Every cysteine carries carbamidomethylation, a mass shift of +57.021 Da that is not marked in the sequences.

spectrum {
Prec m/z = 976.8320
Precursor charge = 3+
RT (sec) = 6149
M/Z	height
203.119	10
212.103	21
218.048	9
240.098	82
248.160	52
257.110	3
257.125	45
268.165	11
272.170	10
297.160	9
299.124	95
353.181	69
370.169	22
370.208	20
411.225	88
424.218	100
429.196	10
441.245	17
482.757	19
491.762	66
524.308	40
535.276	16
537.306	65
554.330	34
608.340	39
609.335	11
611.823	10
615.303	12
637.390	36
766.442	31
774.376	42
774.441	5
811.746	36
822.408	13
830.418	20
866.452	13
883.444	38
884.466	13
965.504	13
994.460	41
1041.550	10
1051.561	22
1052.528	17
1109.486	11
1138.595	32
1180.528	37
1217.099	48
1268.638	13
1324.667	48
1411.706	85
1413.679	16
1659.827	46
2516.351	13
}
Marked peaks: nothing assigned
Potential peptides: unknown

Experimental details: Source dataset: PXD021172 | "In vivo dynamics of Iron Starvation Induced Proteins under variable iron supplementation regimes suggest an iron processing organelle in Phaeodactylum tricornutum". This one is from Phaeodactylum tricornutum. The sample: material: cells. Proteolysis was carried out with trypsin. These spectra were measured on Q Exactive Plus.